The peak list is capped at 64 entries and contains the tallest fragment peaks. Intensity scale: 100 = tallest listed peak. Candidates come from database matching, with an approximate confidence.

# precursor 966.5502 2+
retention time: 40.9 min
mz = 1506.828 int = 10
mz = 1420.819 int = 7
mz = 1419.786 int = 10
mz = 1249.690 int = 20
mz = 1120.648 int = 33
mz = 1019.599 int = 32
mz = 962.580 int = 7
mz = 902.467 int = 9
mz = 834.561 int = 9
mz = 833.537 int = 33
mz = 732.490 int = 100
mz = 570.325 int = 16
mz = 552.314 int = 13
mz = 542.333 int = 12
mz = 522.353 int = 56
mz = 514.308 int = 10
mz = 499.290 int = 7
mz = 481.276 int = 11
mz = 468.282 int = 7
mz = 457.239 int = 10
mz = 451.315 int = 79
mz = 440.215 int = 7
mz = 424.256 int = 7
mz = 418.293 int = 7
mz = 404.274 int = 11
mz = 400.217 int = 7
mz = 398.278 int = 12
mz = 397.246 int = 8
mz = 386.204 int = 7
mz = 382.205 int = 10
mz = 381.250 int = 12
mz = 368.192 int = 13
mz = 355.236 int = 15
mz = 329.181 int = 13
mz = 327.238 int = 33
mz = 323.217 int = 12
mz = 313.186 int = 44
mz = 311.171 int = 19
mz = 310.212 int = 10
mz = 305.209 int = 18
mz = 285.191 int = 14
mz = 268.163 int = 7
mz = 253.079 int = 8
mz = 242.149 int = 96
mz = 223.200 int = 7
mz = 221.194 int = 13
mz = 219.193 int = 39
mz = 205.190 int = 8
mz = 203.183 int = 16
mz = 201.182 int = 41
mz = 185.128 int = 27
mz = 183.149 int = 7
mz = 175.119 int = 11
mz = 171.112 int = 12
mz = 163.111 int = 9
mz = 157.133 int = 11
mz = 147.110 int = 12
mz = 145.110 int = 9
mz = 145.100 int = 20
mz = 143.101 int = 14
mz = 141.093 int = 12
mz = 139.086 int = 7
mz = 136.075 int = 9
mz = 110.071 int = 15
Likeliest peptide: IAGLASGLETGETPIAK(+304.21) [very strong]
Theoretical neutral mass: 1931.0882 Da
Cleavages seen: 14 of 16
Precursor neutral mass: 1931.086 Da
Residues whose order the peaks leave open: I1-A2, P14-I15
Annotation: 451.32 y1 | 522.35 y2 | 732.49 y4 | 833.54 y5 | 962.58 y6 | 1019.60 y7 | 1120.65 y8 | 1249.69 y9 | 1419.79 y11 | 1506.83 y12 | 185.13 b2 | 242.15 b3 | 355.24 b4 | 570.33 b7 | 552.31 b7-H2O | 157.13 a2 | 327.24 a4 | 171.11 int GL | 313.19 int AGLA | 329.18 int GLAS

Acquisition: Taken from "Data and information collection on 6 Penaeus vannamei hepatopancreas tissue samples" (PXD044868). Material from Penaeus vannamei was analysed. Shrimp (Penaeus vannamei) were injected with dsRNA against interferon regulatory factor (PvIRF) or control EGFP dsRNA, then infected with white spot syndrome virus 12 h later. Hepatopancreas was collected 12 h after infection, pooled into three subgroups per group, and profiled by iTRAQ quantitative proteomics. Conditions of this sample: material: hepatopancreas; treatment: white spot syndrome virus infection; time: 12 h post infection. Enzyme used for proteolysis: trypsin. The data come from Q Exactive HF.